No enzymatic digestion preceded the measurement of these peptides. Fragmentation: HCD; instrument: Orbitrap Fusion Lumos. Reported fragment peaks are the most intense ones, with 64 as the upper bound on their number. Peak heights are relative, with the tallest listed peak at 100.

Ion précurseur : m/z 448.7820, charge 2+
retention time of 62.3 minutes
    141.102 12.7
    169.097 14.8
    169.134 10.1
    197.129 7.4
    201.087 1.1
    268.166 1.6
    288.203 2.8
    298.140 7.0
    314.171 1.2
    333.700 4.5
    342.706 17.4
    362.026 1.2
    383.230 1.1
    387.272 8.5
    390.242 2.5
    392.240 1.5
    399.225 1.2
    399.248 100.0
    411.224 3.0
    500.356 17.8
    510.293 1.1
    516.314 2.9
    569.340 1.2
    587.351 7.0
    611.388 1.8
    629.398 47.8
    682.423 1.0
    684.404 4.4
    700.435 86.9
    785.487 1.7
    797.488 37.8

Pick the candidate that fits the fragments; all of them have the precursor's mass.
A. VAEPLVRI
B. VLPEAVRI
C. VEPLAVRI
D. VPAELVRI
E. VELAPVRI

VPAELVRI, candidate D. For the b and y ions, the match counts are 7 for A, 9 for B, 6 for C, 11 for D and 6 for E.

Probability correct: 99%
Peak identities:
141.10 internal PA-CO
169.10 internal PA
169.13 a2
197.13 b2
201.09 internal AE
268.17 b3
288.20 y2
298.14 internal PAE
314.17 internal AEL
383.23 b7^2+
387.27 y3
390.24 y7-H2O^2+
399.25 y7^2+
411.22 internal PAEL
500.36 y4
510.29 b5
611.39 y5-H2O
629.40 y5
682.42 y6-H2O
700.44 y6
797.49 y7